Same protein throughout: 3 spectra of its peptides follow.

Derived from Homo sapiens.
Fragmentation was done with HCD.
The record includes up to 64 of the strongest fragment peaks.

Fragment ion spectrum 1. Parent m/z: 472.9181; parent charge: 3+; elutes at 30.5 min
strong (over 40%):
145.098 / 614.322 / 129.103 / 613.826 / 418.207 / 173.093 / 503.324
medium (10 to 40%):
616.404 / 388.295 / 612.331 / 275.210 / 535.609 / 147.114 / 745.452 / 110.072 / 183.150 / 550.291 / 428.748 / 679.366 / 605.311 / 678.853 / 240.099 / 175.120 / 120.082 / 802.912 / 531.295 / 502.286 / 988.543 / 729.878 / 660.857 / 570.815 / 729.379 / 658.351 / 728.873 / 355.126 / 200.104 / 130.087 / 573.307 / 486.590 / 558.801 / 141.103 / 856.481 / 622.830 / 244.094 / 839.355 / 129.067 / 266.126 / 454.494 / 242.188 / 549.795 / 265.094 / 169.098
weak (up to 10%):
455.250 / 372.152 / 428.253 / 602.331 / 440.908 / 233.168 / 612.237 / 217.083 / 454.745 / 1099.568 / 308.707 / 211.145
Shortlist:
* TAQQDQELDIKK (99%)
Fragment ions: 129.103 = y1-H2O, 130.087 = y1-NH3, 145.098 = a2, 147.114 = y1, 173.093 = b2, 200.104 = int. AQ, 242.188 = int. IK, 244.094 = int. QD, 275.210 = y2, 308.707 = y5++, 372.152 = int. QQD, 388.295 = y3, 428.253 = y7-H2O++, 428.748 = y7-NH3++, 503.324 = y4, 549.795 = y9-H2O++, 550.291 = y9-NH3++, 558.801 = y9++, 613.826 = y10-H2O++, 614.322 = y10-NH3++, 616.404 = y5, 622.830 = y10++, 658.351 = y11++, 745.452 = y6, 856.481 = y7-NH3, 988.543 = y8, 1099.568 = y9-NH3

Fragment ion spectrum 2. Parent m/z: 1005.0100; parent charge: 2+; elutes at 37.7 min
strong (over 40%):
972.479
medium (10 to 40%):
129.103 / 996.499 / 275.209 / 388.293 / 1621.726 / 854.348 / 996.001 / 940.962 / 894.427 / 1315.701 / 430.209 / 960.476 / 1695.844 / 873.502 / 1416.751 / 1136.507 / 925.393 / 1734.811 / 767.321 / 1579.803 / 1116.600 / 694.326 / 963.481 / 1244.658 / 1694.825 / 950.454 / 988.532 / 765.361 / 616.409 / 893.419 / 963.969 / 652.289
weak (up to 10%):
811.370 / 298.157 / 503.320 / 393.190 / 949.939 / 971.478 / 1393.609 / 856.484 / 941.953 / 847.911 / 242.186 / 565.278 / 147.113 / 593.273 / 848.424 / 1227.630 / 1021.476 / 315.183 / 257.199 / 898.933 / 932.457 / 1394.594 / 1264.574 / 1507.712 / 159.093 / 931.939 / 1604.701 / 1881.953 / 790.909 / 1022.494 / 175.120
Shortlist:
* KWDYTAQQDQELDIKK (99%)
Fragment ions: 129.103 = y1-H2O, 147.113 = y1, 159.093 = imm W, 242.186 = int. IK, 257.199 = y2-H2O, 275.209 = y2, 298.157 = b2-NH3, 315.183 = b2, 388.293 = y3, 430.209 = b3, 503.320 = y4, 565.278 = a4, 593.273 = b4, 616.409 = y5, 694.326 = b5, 765.361 = b6, 811.370 = b13++, 847.911 = y14++, 856.484 = y7-NH3, 873.502 = y7, 893.419 = b7, 931.939 = b15++, 932.457 = y15-NH3++, 940.962 = y15++, 988.532 = y8, 996.001 = precursor-H2O++, 996.499 = precursor-NH3++, 1021.476 = b8, 1116.600 = y9, 1136.507 = b9, 1227.630 = y10-NH3, 1244.658 = y10, 1264.574 = b10, 1315.701 = y11, 1393.609 = b11, 1416.751 = y12, 1579.803 = y13, 1604.701 = b13-NH3, 1621.726 = b13, 1694.825 = y14, 1734.811 = b14

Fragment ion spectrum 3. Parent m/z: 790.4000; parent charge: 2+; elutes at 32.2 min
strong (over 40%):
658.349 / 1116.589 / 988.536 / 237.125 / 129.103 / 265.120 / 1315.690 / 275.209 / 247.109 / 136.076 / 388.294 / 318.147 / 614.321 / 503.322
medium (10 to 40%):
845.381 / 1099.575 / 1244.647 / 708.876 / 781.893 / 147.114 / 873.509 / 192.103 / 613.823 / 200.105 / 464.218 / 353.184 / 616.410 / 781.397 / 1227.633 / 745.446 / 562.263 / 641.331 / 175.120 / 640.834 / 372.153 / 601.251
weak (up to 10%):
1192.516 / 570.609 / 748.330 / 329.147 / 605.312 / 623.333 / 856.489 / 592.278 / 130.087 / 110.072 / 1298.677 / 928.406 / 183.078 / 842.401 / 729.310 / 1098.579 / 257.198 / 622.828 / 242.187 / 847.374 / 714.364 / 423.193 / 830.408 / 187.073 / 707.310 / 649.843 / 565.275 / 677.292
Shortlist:
* YTAQQDQELDIKK (90%)
Fragment ions: 129.103 = y1-H2O, 130.087 = y1-NH3, 136.076 = imm Y, 147.114 = y1, 200.105 = int. AQ, 237.125 = a2, 242.187 = int. IK, 247.109 = b2-H2O, 257.198 = y2-H2O, 265.120 = b2, 275.209 = y2, 318.147 = b3-H2O, 372.153 = int. QQD, 388.294 = y3, 464.218 = b4, 503.322 = y4, 592.278 = b5, 613.823 = y10-H2O++, 614.321 = y10-NH3++, 616.410 = y5, 622.828 = y10++, 623.333 = y10++ 13C, 649.843 = y11-NH3++, 658.349 = y11++, 707.310 = b6, 708.876 = y12++, 745.446 = y6, 781.397 = precursor-H2O++, 781.893 = precursor-NH3++, 856.489 = y7-NH3, 873.509 = y7, 988.536 = y8, 1098.579 = y9-H2O, 1099.575 = y9-NH3, 1116.589 = y9, 1192.516 = b10, 1227.633 = y10-NH3, 1244.647 = y10, 1298.677 = y11-NH3, 1315.690 = y11

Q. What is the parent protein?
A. Cytoplasmic protein NCK2 (NCK2, O43639).

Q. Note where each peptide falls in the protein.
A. KWDYTAQQDQELDIKK (10-25), YTAQQDQELDIKK (13-25), TAQQDQELDIKK (14-25).

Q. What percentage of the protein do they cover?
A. Of 380 residues, they cover 16 (4%).